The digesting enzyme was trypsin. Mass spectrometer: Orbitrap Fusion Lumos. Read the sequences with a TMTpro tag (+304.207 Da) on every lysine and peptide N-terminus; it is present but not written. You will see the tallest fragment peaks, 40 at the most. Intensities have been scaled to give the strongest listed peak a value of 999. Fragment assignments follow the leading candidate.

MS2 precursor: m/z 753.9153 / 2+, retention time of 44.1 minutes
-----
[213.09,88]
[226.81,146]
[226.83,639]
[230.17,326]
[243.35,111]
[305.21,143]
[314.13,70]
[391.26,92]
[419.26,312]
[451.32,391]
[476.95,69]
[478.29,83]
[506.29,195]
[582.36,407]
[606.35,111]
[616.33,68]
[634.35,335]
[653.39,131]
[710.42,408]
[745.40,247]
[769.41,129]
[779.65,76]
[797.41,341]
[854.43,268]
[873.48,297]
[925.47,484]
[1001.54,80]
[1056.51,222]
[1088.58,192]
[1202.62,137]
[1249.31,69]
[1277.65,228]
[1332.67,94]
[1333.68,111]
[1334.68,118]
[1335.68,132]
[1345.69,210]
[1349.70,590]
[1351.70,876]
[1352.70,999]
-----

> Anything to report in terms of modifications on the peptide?
No modification to report.

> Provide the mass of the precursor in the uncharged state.
1505.816 Da, i.e. (m/z − 1.00728) × 2.

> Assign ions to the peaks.
451.32 y1 +K; 582.36 y2 +M; 653.39 y3 +A; 710.42 y4 +G; 873.48 y5 +Y; 1001.54 y6 +Q; 1088.58 y7 +S; 419.26 b1 +N; 506.29 b2 +S; 634.35 b3 +Q; 797.41 b4 +Y; 854.43 b5 +G; 925.47 b6 +A; 1056.51 b7 +M; 616.33 b3-H2O; 391.26 a1; 478.29 a2; 606.35 a3; 769.41 a4; 745.40 precursor-NH3²⁺; 305.21 whole tag

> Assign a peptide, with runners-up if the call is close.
{"NSQYGAMK": "99%"}

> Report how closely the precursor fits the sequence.
Error +0.2 ppm vs. calculated m/z 753.9151.

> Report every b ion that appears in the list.
b1, b2, b3, b4, b5, b6 and b7.

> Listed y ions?
y1, y2, y3, y4, y5, y6 and y7.